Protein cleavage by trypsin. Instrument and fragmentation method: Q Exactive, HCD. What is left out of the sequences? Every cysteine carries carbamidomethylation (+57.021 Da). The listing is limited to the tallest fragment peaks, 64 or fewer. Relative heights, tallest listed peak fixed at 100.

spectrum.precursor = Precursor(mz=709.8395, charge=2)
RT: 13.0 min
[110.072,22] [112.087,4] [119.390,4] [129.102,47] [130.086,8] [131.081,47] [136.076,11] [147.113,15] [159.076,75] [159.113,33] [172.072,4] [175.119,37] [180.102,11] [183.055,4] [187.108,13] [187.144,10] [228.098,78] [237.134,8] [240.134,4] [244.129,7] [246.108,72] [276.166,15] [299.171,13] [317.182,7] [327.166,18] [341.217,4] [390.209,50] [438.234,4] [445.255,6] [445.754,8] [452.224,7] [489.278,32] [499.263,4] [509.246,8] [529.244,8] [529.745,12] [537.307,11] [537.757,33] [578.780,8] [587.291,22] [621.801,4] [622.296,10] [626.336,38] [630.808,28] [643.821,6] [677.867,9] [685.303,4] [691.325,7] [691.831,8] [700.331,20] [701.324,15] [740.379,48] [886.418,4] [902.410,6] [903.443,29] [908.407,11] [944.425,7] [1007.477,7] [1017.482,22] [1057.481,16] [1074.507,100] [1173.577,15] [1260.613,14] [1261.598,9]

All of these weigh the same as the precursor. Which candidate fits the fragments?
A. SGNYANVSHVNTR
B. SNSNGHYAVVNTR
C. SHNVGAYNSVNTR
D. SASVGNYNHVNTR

Selected: D, SASVGNYNHVNTR.

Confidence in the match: 90%
Peaks accounted for: 175.12 [y1]; 276.17 [y2]; 390.21 [y3]; 489.28 [y4]; 626.34 [y5]; 740.38 [y6]; 903.44 [y7]; 452.22 [y7++]; 1017.48 [y8]; 509.25 [y8++]; 1074.51 [y9]; 537.76 [y9++]; 1173.58 [y10]; 587.29 [y10++]; 1260.61 [y11]; 630.81 [y11++]; 159.08 [b2]; 246.11 [b3]; 886.42 [y7-NH3]; 1057.48 [y9-NH3]; 529.24 [y9-NH3++]; 578.78 [y10-NH3++]; 621.80 [y11-H2O++]; 622.30 [y11-NH3++]; 228.10 [b3-H2O]; 327.17 [b4-H2O]; 131.08 [a2]; 701.32 [p-NH3++]; 159.11 [int SV-CO]; 172.07 [int GN]; 187.11 [int SV]; 237.13 [int HV]; 244.13 [int SVG]; 110.07 [immonium H]; 112.09 [immonium R-NH3]; 136.08 [immonium Y]